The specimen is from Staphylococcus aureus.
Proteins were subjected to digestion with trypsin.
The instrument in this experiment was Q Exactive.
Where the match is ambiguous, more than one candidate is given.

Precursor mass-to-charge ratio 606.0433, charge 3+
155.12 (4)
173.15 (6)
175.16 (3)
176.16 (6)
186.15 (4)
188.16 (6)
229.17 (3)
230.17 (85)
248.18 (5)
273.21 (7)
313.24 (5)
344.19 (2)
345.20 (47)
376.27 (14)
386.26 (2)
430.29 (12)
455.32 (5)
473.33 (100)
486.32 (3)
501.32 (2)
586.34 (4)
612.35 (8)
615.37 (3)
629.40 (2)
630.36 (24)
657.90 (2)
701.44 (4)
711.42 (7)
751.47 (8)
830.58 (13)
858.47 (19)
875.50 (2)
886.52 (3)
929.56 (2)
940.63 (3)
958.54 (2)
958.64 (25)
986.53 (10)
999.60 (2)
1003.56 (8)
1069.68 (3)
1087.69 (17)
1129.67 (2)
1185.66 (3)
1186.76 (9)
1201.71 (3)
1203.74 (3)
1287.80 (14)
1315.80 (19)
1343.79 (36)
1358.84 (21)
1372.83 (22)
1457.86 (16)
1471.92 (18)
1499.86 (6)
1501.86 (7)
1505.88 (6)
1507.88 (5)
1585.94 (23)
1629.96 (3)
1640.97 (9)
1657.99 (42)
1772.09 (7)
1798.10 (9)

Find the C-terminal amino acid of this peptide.
Lysine (K)

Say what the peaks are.
y1+	376.27
y2+	473.33
y3+	830.58
y4+	958.64
y5+	1087.69
y6+	1186.76
y7+	1287.80
y8+	1358.84
y9+	1471.92
b1+	345.20
b4+	630.36
b6+	858.47
b7+	986.53
b8+	1343.79
y2-H2O+	455.32
y4-H2O+	940.63
y5-H2O+	1069.68
b4-H2O+	612.35
b5-H2O+	711.42
a2+	430.29
a3+	501.32
a7+	958.54
a8+	1315.80
QK(tmt) internal	486.32
EQK(tmt) internal	615.37
whole tag	230.17

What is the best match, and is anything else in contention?
(tmt)-DIATVEQK(tmt)PK(tmt)
Assignment confidence: 0.99

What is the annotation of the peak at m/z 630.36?
m/z 630.36 corresponds to b4+, i.e. the first 4 residues (DIAT), charge 1+.

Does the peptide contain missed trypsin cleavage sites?
No site was missed.

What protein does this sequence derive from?
Translation initiation factor IF-3 (infC, P65139), residues 150 to 159.